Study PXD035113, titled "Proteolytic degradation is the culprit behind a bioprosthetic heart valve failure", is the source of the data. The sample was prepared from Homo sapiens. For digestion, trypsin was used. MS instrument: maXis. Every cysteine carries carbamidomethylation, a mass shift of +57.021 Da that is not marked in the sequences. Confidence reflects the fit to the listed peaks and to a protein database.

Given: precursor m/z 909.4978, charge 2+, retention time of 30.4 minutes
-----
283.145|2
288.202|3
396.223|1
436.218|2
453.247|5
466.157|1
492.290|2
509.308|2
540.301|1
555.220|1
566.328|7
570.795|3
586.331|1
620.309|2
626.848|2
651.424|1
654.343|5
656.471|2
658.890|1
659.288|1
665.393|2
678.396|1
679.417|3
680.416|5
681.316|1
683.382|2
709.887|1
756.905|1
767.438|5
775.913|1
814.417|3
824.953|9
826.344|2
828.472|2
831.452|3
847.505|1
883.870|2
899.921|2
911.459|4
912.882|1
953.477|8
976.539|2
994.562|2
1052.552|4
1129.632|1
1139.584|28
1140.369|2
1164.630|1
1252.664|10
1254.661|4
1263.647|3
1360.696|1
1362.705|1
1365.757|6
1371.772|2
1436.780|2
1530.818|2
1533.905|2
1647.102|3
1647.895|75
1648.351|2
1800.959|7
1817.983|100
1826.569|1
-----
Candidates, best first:
1. GIPNAIISVEGINHDIR (99%)
Mass error: +0.8 ppm
Matched intensity: 76%
Backbone bonds with an ion: 11 of 16
From protein: Inactive carboxypeptidase-like protein X2 (CPXM2, Q8N436)
Residues whose order the peaks leave open: G1-I2, G11-I12, N13-D15, I16-R17
Peak identities: 288.202 is y2, 396.223 is int. IPNA, 436.218 is b5-NH3, 453.247 is b5, 509.308 is int. PNAII, 566.328 is b6, 626.848 is y11++, 651.424 is a7, 654.343 is y5, 679.417 is b7, 683.382 is y12++, 709.887 is y13-H2O++, 756.905 is b15-H2O++, 775.913 is y14++, 847.505 is b9-H2O, 953.477 is y8, 976.539 is b10-H2O, 994.562 is b10, 1052.552 is y9, 1139.584 is y10, 1252.664 is y11, 1365.757 is y12, 1436.780 is y13, 1530.818 is b15, 1647.895 is y15, 1817.983 is precursor